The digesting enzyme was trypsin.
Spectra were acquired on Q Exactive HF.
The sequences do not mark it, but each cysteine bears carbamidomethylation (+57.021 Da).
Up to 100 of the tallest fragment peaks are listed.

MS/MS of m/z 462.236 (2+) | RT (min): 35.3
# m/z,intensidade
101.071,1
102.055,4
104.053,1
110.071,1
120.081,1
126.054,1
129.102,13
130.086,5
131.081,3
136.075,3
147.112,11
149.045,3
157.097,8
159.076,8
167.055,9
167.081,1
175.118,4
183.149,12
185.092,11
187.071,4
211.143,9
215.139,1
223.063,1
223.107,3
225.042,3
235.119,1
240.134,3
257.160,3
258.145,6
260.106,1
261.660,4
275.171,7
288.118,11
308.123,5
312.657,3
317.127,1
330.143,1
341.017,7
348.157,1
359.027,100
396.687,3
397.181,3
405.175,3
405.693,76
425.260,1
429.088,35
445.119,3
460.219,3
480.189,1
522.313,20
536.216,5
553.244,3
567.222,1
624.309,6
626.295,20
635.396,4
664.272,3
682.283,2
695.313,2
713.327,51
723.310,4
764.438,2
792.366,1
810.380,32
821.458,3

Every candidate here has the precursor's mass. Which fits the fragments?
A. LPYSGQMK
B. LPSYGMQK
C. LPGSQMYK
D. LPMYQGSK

Option: B; peptide: LPSYGMQK.

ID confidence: confident
Peak identities: 101.071 [immonium Q]; 104.053 [immonium M]; 129.102 [y1-H2O]; 130.086 [y1-NH3]; 136.075 [immonium Y]; 147.112 [y1]; 157.097 [int. PS-CO]; 167.081 [int. PS-H2O]; 183.149 [a2]; 185.092 [int. PS]; 211.143 [b2]; 257.160 [y2-H2O]; 258.145 [y2-NH3]; 260.106 [int. MQ]; 275.171 [y2]; 308.123 [int. SYG]; 317.127 [int. GMQ]; 330.143 [int. PSY-H2O]; 348.157 [int. PSY]; 396.687 [y7-H2O++]; 397.181 [y7-NH3++]; 405.175 [int. PSYG]; 405.693 [y7++]; 480.189 [int. YGMQ]; 536.216 [int. PSYGM]; 626.295 [y5]; 664.272 [int. PSYGMQ]; 695.313 [y6-H2O]; 713.327 [y6]; 792.366 [y7-H2O]; 810.380 [y7]
Likely co-fragmented peptide: TGELPHLR, 2+, precursor 461.76. Ions: 159.076 [b2]; 175.118 [y1]; 288.118 [b3]; 425.260 [y3]; 522.313 [y4]; 635.396 [y5]; 764.438 [y6]; 821.458 [y7]